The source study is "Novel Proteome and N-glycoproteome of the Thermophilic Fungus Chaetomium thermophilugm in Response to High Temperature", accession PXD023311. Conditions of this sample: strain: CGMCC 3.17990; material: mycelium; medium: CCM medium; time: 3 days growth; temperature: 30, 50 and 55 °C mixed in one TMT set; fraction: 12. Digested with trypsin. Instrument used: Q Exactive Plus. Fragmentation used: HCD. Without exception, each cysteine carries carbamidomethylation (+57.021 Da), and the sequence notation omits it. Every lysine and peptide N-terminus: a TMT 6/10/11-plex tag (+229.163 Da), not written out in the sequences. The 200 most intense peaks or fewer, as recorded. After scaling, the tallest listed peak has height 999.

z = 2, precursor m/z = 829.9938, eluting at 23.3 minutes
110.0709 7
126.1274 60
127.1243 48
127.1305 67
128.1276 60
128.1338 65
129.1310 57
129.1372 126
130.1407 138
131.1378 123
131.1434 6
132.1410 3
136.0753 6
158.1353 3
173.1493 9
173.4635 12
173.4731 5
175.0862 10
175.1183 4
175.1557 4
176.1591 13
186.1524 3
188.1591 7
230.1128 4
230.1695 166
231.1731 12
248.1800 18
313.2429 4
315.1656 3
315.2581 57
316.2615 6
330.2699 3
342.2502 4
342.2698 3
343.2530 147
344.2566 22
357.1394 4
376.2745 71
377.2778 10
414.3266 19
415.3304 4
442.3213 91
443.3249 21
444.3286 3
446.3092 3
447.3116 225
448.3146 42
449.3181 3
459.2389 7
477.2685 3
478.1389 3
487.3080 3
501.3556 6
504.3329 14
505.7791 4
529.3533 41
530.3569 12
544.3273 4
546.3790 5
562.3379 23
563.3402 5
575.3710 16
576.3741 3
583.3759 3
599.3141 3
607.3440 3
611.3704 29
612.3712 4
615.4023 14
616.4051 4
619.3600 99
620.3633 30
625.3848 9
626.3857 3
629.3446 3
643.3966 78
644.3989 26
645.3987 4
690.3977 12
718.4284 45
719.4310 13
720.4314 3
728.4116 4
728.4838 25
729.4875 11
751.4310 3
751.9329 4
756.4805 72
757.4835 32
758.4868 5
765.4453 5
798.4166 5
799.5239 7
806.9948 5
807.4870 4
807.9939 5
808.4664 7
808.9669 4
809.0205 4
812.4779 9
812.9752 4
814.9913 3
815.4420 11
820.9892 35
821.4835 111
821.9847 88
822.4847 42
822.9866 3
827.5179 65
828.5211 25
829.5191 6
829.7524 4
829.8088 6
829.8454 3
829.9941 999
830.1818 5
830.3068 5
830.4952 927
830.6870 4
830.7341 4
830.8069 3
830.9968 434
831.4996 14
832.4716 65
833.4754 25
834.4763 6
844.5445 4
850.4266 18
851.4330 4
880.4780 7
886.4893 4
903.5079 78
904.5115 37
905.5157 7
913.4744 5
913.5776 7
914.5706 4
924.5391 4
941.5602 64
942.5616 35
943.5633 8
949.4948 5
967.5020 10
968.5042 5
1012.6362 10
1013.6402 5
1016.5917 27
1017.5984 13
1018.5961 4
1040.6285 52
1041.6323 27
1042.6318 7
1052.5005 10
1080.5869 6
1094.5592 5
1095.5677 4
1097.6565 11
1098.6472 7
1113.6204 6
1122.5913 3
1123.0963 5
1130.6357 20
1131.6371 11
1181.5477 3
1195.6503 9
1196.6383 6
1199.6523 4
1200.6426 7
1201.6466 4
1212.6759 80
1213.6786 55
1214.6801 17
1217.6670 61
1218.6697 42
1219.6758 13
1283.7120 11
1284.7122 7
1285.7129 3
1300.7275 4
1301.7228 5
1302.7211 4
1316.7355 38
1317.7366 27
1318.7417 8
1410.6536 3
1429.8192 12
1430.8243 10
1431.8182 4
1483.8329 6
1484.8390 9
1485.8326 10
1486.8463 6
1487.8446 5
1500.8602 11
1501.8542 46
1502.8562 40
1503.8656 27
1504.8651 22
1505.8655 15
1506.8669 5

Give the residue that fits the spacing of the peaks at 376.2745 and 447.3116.
The two peaks differ by 71.0371; this matches alanine (A), residue mass 71.0371.

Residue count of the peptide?
It contains 12 residues.

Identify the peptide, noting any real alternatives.
LVSNLANVGDAK, 0.99

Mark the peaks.
126.1274 = reporter, 127.1243 = reporter, 127.1305 = reporter, 128.1276 = reporter, 128.1338 = reporter, 129.1310 = reporter, 129.1372 = reporter, 130.1407 = reporter, 131.1378 = reporter, 131.1434 = reporter, 132.1410 = reporter+i, 230.1695 = intact tag, 231.1731 = intact tag+i, 315.1656 = internal SNL, 315.2581 = a1, 316.2615 = a1+i, 343.2530 = b1, 344.2566 = b1+i, 376.2745 = y1, 377.2778 = y1+i, 414.3266 = a2, 415.3304 = a2+i, 442.3213 = b2, 443.3249 = b2+i, 444.3286 = b2+2i, 447.3116 = y2, 448.3146 = y2+i, 449.3181 = y2+2i, 501.3556 = a3, 529.3533 = b3, 530.3569 = b3+i, 544.3273 = y3-H2O, 562.3379 = y3, 563.3402 = y3+i, 615.4023 = a4, 616.4051 = a4+i, 619.3600 = y4, 620.3633 = y4+i, 625.3848 = b4-H2O, 626.3857 = b4-H2O+i, 643.3966 = b4, 644.3989 = b4+i, 645.3987 = b4+2i, 718.4284 = y5, 719.4310 = y5+i, 720.4314 = y5+2i, 728.4838 = a5, 729.4875 = a5+i, 756.4805 = b5, 757.4835 = b5+i, 758.4868 = b5+2i, 799.5239 = a6, 815.4420 = y6-NH3, 820.9892 = precursor-H2O²⁺, 821.4835 = precursor-NH3²⁺, 821.9847 = precursor-NH3²⁺+i, 822.4847 = precursor-NH3²⁺+2i, 822.9866 = precursor-NH3²⁺+3i, 827.5179 = b6, 828.5211 = b6+i, 829.5191 = b6+2i, 829.9941 = precursor²⁺, 830.4952 = precursor²⁺+i, 832.4716 = y6, 833.4754 = y6+i, 834.4763 = y6+2i, 886.4893 = y7-NH3, 903.5079 = y7, 904.5115 = y7+i, 905.5157 = y7+2i, 924.5391 = b7-NH3, 941.5602 = b7, 942.5616 = b7+i, 943.5633 = b7+2i, 1012.6362 = a8, 1013.6402 = a8+i, 1016.5917 = y8, 1017.5984 = y8+i, 1018.5961 = y8+2i, 1040.6285 = b8, 1041.6323 = b8+i, 1042.6318 = b8+2i, 1097.6565 = b9, 1130.6357 = y9, 1131.6371 = y9+i, 1195.6503 = b10-NH3, 1199.6523 = y10-H2O, 1200.6426 = y10-NH3, 1201.6466 = y10-NH3+i, 1212.6759 = b10, 1213.6786 = b10+i, 1214.6801 = b10+2i, 1217.6670 = y10, 1218.6697 = y10+i, 1219.6758 = y10+2i, 1283.7120 = b11, 1284.7122 = b11+i, 1285.7129 = b11+2i, 1316.7355 = y11, 1317.7366 = y11+i, 1318.7417 = y11+2i

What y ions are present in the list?
y1, y2, y3, y4, y5, y6, y7, y8, y9, y10 and y11.

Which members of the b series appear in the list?
b1, b2, b3, b4, b5, b6, b7, b8, b9, b10 and b11.